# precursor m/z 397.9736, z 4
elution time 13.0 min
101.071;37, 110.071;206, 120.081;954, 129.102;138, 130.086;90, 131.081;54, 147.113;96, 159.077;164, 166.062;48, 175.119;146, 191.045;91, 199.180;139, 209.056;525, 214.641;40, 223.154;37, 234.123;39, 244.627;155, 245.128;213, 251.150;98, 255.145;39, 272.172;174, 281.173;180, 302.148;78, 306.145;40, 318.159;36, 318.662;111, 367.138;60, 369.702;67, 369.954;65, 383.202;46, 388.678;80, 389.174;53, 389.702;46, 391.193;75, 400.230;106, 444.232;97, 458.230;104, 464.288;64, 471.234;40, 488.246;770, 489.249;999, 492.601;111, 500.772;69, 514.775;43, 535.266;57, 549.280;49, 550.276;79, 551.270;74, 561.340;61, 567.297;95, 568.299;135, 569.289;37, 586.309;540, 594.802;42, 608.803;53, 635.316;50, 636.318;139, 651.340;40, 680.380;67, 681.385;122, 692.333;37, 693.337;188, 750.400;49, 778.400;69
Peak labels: 101.071 [imm Q]; 110.071 [imm H]; 120.081 [imm F]; 129.102 [y1-18]; 130.086 [y1-17]; 147.113 [y1]; 223.154 [a2]; 251.150 [b2]; 281.173 [y5^2]; 302.148 [int PGF]; 369.702 [y12^4]; 369.954 [y12^4+i]; 389.702 [b6^2]; 464.288 [y4]; 492.601 [y12^3]; 514.775 [b8^2]; 561.340 [y5]; 750.400 [a6]; 778.400 [b6]
Candidate peptides: {"LHQENRLHPGFIK": "high, 99%"}
Mods: none
Elemental formula: C72H113N23O18
Share of listed intensity explained: 28%
Cleavages seen: 6 of 12
Protein match: Tetratricopeptide TPR_2 repeat protein (Amuc_0025, B2UL83)
Probably co-isolated: TGFPTDR (2+, m/z 397.20): 159.077 [b2]; 175.119 [y1]; 306.145 [b3]; 391.193 [y3]; 488.246 [y4]; 635.316 [y5]; 692.333 [y6]

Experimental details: The sample originates from Akkermansia muciniphila ATCC BAA-835. Conditions of this sample: strain: MucT (ATCC BAA-835); material: cells; medium: basal medium; treatment: vehicle control; time: 21 h. Proteins were cut into peptides with trypsin. Setup: Orbitrap Exploris 480, HCD.